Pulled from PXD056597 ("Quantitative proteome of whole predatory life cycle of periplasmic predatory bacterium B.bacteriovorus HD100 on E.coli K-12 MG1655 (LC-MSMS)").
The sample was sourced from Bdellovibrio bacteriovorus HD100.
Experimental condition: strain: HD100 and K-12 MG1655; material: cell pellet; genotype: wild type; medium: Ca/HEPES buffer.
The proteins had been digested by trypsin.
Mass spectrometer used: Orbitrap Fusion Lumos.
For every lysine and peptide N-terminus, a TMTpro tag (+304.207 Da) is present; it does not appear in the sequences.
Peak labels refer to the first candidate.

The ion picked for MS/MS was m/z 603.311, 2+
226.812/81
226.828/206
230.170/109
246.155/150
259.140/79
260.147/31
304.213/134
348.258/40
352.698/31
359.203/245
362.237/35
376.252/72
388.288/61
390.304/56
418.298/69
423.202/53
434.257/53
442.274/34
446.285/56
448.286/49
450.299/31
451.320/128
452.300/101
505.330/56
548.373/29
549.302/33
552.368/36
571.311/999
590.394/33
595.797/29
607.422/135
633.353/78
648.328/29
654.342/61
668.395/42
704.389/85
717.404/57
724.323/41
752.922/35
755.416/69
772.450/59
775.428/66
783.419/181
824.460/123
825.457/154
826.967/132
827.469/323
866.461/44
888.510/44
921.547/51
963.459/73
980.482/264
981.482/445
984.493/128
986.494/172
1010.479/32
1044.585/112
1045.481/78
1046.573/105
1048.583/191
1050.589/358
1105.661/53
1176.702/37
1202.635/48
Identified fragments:
- 571.311: p-CH4SO^2
- 359.203: y3-CH4SO
- 783.419: b4
- 259.140: y2-NH3
- 418.298: b1
- 505.330: b2
- 390.304: a1
- 423.202: y3
- 866.461: b5-CH4SO
- 668.395: b3
- 724.323: y6-CH4SO
Rank 1: LSYDM[Oxidation]TR (probable)
Elemental formula: C45[13C]7H85N11[15N]2O17S
Cleavages seen: 4 of 6
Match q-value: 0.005
Protein match: Putative outer membrane protein (Bd3059, Q6MIT9)
Residues the ladder does not order: M5-R7